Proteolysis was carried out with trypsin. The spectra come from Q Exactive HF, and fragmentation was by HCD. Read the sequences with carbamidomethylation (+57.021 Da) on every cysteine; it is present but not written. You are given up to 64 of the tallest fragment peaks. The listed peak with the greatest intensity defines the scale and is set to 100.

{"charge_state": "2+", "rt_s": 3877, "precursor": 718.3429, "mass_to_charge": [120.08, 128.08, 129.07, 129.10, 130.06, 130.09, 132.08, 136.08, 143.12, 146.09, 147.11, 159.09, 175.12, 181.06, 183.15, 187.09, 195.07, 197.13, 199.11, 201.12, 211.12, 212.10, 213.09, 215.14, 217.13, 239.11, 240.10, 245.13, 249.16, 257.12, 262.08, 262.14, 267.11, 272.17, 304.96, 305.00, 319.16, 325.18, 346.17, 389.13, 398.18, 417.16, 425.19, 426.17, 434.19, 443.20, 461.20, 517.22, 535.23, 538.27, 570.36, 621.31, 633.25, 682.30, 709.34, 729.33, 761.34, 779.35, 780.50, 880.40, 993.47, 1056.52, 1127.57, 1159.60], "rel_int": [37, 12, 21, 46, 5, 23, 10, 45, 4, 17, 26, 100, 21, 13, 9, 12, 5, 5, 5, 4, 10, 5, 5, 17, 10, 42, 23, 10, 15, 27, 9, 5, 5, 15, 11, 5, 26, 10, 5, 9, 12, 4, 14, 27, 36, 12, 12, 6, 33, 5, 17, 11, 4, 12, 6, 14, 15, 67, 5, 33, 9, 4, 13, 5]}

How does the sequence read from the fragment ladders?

Precursor m/z 718.3429, charge 2+, neutral mass 1434.671 Da.

With water plus a proton (19.018) as the starting point, the y ladder from the C-terminus reads:
y1 147.11: +128.09 = K
y2 262.14: +115.03 = D
y3 319.16: +57.02 = G
y4 434.19: +115.03 = tentatively D
y5 535.23: +101.04 = T
y6 682.30: +147.07 = F
y7 779.35: +97.05 = P
y8 880.40: +101.05 = T
What is left from the last y ion to MH+: 555.28 = a gap that this step does not resolve

b series, read from the N-terminus, starting from a proton (1.007):
b2 257.12: +256.11 = tentatively Q + Q
b3 443.20: +186.08 = W

From b 443.20, y 880.40 and the neutral mass: 113.09 = L/I

Together the steps give [256.11 Da]WLTPFT[115.03 Da]GDK, with each open stretch written as its mass. L stands for leucine or isoleucine, which have the same mass.

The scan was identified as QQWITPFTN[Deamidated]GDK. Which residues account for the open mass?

256.11 Da is QQ, whose residues add up to 256.117.
115.03 Da is N[Deamidated], whose residues add up to 115.027.
The peptide's calculated mass is 1434.678 Da.

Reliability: high
Identified fragments:
120.08,immonium F
129.10,y1-18
130.09,y1-17
147.11,y1
159.09,immonium W
197.13,IT-18 internal
199.11,TP internal
215.14,IT internal
217.13,PF-28 internal
239.11,b2-18
240.10,b2-17
245.13,PF internal
257.12,b2
262.14,y2
319.16,y3
346.17,TPF internal
389.13,TN[Deamidated]GD internal
417.16,y4-17
425.19,b3-18
426.17,b3-17
434.19,y4
443.20,b3
461.20,PFTN[Deamidated] internal
517.22,y5-18
535.23,y5
538.27,b4-18
633.25,PFTN[Deamidated]GD internal
682.30,y6
709.34,precursor-18(2+)
761.34,y7-18
779.35,y7
880.40,y8